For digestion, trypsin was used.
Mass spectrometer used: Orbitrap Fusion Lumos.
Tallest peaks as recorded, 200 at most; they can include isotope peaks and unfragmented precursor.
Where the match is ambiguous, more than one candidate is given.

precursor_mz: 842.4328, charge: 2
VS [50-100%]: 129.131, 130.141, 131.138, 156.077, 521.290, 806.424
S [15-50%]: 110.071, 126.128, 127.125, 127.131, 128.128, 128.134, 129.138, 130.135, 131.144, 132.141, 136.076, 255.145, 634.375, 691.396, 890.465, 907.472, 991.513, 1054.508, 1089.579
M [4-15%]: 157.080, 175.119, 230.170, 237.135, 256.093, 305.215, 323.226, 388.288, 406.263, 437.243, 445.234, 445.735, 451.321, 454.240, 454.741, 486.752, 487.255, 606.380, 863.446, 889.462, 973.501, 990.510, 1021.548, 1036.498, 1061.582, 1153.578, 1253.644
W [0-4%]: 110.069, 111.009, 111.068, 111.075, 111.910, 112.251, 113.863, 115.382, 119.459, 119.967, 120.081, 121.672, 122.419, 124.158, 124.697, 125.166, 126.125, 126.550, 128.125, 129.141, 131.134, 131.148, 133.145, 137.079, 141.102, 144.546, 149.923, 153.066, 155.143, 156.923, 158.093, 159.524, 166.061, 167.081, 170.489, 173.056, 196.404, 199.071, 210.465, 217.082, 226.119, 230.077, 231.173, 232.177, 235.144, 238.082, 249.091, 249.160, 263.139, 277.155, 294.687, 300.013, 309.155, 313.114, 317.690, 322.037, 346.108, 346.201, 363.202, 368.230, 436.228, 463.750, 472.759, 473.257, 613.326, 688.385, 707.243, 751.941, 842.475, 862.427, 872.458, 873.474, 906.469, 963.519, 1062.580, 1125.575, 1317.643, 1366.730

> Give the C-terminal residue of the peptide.
Histidine, written H.

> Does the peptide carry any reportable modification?
Modified: yes (a TMTpro tag on the N-terminus and oxidation on M7).

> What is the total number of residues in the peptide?
It contains 12 residues.

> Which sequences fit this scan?
(+304.21)-TDIGDTM(+15.99)VYLVH
Match probability: 0.99

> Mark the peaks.
110.07 [H immonium] | 111.08 [H immonium M+1] | 126.13 [reporter ion] | 126.13 [reporter ion] | 127.13 [reporter ion] | 127.13 [reporter ion] | 128.13 [reporter ion] | 128.13 [reporter ion] | 128.13 [reporter ion] | 129.13 [reporter ion] | 129.14 [reporter ion] | 129.14 [reporter ion] | 130.14 [reporter ion] | 130.14 [reporter ion] | 131.13 [reporter ion] | 131.14 [reporter ion] | 131.14 [reporter ion] | 131.15 [reporter ion] | 132.14 [reporter ion] | 133.15 [reporter ion] | 136.08 [Y immonium] | 137.08 [Y immonium M+1] | 156.08 [y1] | 157.08 [y1 M+1] | 173.06 [GD internal] | 199.07 [DT-H2O internal] | 217.08 [DT internal] | 235.14 [VY-CO internal] | 237.14 [y2-H2O] | 249.09 [TM(+15.99) internal] | 249.16 [YL-CO internal] | 255.15 [y2] | 263.14 [VY internal] | 277.16 [YL internal] | 305.22 [intact tag] | 368.23 [y3] | 406.26 [b1] | 521.29 [b2] | 606.38 [a3] | 634.38 [b3] | 691.40 [b4] | 806.42 [b5] | 889.46 [b6-H2O] | 890.47 [b6-H2O M+1] | 907.47 [b6] | 990.51 [b7-CH4SO] | 1036.50 [b7-H2O] | 1054.51 [b7] | 1089.58 [b8-CH4SO] | 1125.58 [a8] | 1153.58 [b8]

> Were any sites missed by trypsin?
Missed sites: 0.